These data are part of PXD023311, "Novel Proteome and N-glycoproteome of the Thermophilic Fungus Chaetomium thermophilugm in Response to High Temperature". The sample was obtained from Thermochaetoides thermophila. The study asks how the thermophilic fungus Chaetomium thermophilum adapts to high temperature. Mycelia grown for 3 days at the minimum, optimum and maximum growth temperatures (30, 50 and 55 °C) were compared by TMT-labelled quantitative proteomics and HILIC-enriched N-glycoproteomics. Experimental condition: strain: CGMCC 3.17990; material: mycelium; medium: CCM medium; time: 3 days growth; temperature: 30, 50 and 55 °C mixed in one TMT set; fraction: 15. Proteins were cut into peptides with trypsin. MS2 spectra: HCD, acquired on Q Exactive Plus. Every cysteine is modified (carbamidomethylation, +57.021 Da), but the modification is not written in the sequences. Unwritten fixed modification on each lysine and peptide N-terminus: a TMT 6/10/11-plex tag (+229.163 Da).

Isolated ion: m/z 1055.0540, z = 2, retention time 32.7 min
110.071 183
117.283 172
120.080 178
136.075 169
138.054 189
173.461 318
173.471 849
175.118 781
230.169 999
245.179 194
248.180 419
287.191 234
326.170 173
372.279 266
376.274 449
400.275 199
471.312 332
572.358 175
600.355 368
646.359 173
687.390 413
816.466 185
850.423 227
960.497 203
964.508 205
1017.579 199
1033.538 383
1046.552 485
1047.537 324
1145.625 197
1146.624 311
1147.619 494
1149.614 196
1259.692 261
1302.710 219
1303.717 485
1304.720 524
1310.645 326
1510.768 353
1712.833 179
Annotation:
230.169	whole tag
175.118	y1
1046.552	prec-NH3++
687.390	b5
600.355	b4
471.312	b3
1047.537	b8
372.279	a2
1259.692	b10
287.191	b1
850.423	y8
960.497	b7
400.275	b2
1149.614	y11
572.358	a4
Peptide call: GIAESICSVIGSTTTLDR, almost certain
Modifications: only the fixed ones | Molecular formula: C85[13C]4H154N23[15N]O32S | Calculated monoisotopic mass: 2108.0986 Da | Matched intensity: 42% | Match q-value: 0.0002 | Protein: Nucleoporin NUP120 (NUP120, G0S0E7) | Residues: 495-512 | Observed mass: 2108.093 Da